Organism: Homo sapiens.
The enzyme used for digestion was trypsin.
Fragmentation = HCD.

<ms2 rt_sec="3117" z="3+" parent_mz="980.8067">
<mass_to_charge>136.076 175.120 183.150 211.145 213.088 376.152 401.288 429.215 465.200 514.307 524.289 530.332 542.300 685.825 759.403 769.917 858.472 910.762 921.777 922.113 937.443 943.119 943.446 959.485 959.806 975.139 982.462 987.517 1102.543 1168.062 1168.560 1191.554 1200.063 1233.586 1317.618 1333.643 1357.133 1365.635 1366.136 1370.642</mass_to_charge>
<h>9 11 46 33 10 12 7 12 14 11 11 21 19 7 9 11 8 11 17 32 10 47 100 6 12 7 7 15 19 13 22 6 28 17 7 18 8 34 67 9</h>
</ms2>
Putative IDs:
  LPPSFPGNKDELM[Oxidation]QHMDEVNDELIR [90%]
Modifications: oxidation on M13
Monoisotopic mass: 2939.3793 Da
Error: +6.4 ppm
Matched intensity: 61%
Taxon: Homo sapiens
Fragment ions:
1366.136,y23^2+i
183.150,a2
1365.635,y23^2
211.145,b2
1200.063,y20^2
1168.560,y20-CH4SO^2+i
530.332,y4
1102.543,y9
542.300,b5
1333.643,y23-CH4SO^2
1233.586,y10
987.517,y8
1168.062,y20-CH4SO^2
429.215,int PPSF
514.307,a5
175.120,y1
524.289,b5-H2O
910.762,y23^3
1370.642,y11
759.403,y6
858.472,y7
1357.133,y23-NH3^2
975.139,precursor-NH3^3
685.825,y11^2
401.288,y3
1191.554,y20-NH3^2